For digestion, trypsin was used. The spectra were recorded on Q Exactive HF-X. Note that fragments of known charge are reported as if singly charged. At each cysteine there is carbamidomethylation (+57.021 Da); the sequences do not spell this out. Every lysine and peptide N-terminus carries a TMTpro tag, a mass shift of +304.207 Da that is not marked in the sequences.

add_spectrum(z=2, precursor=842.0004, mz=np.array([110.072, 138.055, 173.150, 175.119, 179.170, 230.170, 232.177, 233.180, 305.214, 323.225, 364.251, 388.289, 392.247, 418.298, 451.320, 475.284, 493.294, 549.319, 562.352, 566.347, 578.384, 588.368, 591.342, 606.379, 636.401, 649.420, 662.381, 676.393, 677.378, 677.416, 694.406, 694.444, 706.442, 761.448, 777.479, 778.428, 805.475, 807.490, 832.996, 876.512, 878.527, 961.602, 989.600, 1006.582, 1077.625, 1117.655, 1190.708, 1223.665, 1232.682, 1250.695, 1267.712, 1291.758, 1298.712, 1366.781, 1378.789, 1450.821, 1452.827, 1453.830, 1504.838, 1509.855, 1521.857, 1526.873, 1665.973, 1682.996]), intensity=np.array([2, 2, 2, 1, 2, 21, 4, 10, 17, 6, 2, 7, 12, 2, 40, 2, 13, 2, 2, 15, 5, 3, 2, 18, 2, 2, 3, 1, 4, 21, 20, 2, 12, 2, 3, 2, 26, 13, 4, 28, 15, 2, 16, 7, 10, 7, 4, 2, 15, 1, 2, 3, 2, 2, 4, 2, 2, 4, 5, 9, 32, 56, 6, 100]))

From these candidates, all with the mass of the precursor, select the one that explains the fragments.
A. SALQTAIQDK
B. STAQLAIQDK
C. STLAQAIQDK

The answer is C, STLAQAIQDK.

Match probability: 99%
Fragment ions:
ion	m/z
prec	1682.996
y1	451.320
b6	876.512
b5	805.475
b4	677.416
y3	694.406
b3	606.379
intact tag	305.214
b7	989.600
y2	566.347
y5	878.527
b9	1232.682
y4	807.490
b2	493.294
b1	392.247
y7	1077.625
b8	1117.655
y6	1006.582
a3	578.384
prec-18^2+	832.996
y8	1190.708
y3-17	677.378
y9	1291.758
a5	777.479
b3-18	588.368
b2-18	475.284
a1	364.251
a4	649.420
y2-17	549.319
a7	961.602
y3-18	676.393